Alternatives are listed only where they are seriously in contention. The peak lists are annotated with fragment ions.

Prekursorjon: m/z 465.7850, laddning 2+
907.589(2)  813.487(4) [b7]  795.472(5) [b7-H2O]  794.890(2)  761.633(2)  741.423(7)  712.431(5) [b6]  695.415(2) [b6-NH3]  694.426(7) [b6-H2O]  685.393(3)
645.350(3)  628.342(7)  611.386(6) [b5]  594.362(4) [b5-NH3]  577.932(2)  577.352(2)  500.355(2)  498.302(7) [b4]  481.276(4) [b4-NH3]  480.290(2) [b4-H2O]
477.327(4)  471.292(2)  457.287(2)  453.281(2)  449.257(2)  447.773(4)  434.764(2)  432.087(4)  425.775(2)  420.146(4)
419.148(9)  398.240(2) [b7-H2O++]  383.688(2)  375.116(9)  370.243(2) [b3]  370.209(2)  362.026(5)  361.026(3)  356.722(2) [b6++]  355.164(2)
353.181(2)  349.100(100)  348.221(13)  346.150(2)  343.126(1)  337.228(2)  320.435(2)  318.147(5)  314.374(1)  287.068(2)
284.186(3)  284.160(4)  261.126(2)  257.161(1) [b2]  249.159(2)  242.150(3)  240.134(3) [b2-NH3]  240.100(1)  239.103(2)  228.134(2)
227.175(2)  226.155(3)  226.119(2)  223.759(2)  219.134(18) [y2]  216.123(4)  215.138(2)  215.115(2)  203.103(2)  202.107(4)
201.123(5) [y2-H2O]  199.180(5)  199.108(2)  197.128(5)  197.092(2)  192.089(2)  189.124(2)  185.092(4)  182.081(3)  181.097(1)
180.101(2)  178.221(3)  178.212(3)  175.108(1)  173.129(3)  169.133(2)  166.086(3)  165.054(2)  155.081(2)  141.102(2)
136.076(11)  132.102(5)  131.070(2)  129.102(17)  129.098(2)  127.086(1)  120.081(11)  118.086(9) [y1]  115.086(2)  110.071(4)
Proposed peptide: KQLQLTTV
ID confidence: 0.99
Elemental formula: C41H75N11O13
Calculated monoisotopic mass: 929.5546 Da
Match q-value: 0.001
Protein match: GPI inositol-deacylase (PGAP1, Q75T13)
Species: Homo sapiens
Precursor neutral mass: 929.555 Da
Order not fixed by the main ion series: K1-Q2

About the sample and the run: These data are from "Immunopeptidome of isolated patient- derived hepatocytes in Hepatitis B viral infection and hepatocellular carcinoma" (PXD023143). The analysed material came from Homo sapiens. There was no protease digestion in this experiment. Mass spectrometer Orbitrap Fusion Lumos, fragmentation HCD.